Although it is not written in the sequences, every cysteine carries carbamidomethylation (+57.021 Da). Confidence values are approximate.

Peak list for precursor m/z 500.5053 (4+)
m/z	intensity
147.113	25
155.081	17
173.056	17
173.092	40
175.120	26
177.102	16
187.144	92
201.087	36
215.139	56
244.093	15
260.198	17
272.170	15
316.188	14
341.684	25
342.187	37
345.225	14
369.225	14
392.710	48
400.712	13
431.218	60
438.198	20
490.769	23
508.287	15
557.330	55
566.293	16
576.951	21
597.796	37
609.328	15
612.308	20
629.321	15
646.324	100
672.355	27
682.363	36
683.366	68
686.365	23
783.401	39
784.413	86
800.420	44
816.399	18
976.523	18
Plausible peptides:
1. AAKPPGGEPGDRPEEAAPPR (0.90)
Formula: C85H135N27O29
Calculated mass: 1997.9919 Da
Backbone bonds with an ion: 7 of 19
Organism: Bos taurus
Measured neutral mass: 1997.992 Da
Residues the ladder does not order: A1-K3, P5-E8, G10-A17
What each peak is: 646.32: y12++; 431.22: y12+++; 597.80: y11++; 175.12: y1+; 576.95: y17+++; 438.20: internal-PPGGE; 816.40: y16++; 244.09: internal-GGE; 272.17: y2+; 369.23: y3+

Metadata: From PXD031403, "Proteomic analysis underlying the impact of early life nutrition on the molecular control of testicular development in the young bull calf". Sample organism: Bos taurus. Conditions of this sample: material: testes parenchyma. The digestion used trypsin. The fragmentation method was HCD, and the measurements were made on Q Exactive.